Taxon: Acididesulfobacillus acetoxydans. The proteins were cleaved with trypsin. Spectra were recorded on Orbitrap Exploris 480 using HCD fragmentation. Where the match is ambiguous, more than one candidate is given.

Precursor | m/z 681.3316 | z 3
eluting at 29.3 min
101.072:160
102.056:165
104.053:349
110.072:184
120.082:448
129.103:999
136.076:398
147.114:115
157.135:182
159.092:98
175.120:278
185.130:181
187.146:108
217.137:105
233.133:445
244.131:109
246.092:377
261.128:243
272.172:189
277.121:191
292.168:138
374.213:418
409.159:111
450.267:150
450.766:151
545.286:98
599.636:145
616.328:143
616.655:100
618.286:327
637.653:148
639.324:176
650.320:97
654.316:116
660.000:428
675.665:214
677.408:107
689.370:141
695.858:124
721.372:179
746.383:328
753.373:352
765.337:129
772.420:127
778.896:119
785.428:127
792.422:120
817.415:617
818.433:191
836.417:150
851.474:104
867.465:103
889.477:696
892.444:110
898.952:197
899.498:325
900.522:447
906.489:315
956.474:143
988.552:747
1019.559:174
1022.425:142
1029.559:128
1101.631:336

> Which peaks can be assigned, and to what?
817.415 y7; 660.000 precursor-CH4SO³⁺; 136.076 immonium Y; 246.092 b2; 753.373 y13²⁺; 104.053 immonium M; 746.383 y6; 618.286 y5; 175.120 y1; 675.665 precursor-NH3³⁺; 898.952 y15²⁺; 721.372 y13-CH4SO²⁺; 639.324 y11²⁺; 102.056 immonium E; 637.653 y16³⁺; 599.636 y15³⁺; 695.858 y12²⁺; 409.159 b3; 545.286 y14³⁺

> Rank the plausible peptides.
MNYKDIAEM[Oxidation]LAKAENER, 99%